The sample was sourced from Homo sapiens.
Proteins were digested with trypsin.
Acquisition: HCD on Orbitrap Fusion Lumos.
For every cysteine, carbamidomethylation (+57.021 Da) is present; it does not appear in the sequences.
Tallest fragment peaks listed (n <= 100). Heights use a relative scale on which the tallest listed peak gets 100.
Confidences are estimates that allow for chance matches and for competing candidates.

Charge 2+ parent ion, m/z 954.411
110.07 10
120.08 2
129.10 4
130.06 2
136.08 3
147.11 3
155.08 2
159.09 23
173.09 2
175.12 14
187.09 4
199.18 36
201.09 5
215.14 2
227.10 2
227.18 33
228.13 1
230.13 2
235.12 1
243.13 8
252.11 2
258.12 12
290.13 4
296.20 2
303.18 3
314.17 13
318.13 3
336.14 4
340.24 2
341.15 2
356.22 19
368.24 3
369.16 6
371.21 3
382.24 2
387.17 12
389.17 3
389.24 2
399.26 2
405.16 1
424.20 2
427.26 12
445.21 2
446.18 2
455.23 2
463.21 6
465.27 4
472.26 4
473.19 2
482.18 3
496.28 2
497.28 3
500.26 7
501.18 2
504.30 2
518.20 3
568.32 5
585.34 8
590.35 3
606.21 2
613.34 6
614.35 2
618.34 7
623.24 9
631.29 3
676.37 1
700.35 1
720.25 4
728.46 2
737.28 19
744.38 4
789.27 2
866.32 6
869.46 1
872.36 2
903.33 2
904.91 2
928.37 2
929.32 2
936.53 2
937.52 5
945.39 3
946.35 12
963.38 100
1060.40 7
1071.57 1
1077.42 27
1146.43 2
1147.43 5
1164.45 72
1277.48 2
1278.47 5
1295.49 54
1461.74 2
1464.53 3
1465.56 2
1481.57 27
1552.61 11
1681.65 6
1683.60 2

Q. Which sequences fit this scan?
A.
#1 LLEAWMSNPENCCQR	99%

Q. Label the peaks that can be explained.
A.
mz,ion
175.12,y1
303.18,y2
463.21,y3
623.24,y4
737.28,y5
866.32,y6
963.38,y7
1077.42,y8
1164.45,y9
1295.49,y10
1481.57,y11
1552.61,y12
1681.65,y13
227.18,b2
356.22,b3
427.26,b4
613.34,b5
744.38,b6
446.18,y3-17
606.21,y4-17
720.25,y5-17
946.35,y7-17
473.19,y7-18^2
1060.40,y8-17
1146.43,y9-18
1147.43,y9-17
1277.48,y10-18
1278.47,y10-17
199.18,a2
399.26,a4
585.34,a5
173.09,int. EA-28
201.09,int. EA
215.14,int. LE-28
227.10,int. PE
230.13,int. AW-28
243.13,int. LE
258.12,int. AW
290.13,int. WM-28
314.17,int. LEA
318.13,int. WM
369.16,int. EAW-18
387.17,int. EAW
389.17,int. AWM
405.16,int. WMS
789.27,int. PENCCQ
159.09,Imm-W

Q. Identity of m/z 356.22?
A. m/z 356.22 corresponds to b3, i.e. the first 3 residues (LLE), charge 1+.